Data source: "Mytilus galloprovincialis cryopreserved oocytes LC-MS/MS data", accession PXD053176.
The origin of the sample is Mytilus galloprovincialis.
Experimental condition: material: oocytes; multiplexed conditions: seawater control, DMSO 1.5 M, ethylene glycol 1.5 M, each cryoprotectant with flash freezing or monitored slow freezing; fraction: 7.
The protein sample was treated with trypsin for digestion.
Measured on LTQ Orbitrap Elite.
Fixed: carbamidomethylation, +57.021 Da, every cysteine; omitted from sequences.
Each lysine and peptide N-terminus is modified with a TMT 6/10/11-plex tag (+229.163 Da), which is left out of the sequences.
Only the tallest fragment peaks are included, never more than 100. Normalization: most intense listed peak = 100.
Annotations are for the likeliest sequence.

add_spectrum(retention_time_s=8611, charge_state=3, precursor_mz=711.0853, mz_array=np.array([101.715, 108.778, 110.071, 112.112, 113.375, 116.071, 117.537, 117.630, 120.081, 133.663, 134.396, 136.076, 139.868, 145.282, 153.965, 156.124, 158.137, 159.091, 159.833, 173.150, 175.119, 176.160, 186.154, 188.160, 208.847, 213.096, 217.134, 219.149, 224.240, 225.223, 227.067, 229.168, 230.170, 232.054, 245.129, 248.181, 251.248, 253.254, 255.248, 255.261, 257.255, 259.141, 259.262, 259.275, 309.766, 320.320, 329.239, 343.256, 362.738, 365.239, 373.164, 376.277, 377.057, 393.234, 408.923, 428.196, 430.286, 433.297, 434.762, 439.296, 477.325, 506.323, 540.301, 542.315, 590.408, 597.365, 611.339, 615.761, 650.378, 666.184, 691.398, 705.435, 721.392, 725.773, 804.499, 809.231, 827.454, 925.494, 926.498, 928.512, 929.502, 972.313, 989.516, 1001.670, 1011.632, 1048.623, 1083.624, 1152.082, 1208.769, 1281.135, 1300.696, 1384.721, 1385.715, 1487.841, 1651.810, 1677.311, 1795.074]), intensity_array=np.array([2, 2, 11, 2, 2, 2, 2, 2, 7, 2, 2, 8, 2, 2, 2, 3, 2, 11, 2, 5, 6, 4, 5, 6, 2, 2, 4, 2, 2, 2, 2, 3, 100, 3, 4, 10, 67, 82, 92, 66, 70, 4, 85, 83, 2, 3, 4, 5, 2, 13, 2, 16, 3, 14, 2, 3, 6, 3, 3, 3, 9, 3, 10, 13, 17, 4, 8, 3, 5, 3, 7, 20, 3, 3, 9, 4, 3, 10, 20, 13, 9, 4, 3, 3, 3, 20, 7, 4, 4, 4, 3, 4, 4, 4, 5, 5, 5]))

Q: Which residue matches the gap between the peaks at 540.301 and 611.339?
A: The gap equals 71.038 and corresponds to alanine (A), which has a residue mass of 71.037.

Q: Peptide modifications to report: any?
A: No, none.

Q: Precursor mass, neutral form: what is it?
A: The expression (m/z − 1.00728) × 3 evaluates to 2130.234 Da.

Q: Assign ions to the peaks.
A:
* 230.170 = tag ion
* 1048.623 = y7+
* 705.435 = y4+
* 590.408 = y3+
* 376.277 = y1+
* 393.234 = b1+
* 542.315 = b5++
* 365.239 = a1+
* 540.301 = b2+
* 477.325 = y2+
* 804.499 = y5+
* 136.076 = immonium Y
* 611.339 = b3+
* 120.081 = immonium F
* 1083.624 = b5+

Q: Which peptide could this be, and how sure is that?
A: YFAKDPFVDLTK
P(correct): 99%
Could also be: nothing close

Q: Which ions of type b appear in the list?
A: b1, b2, b3 and b5.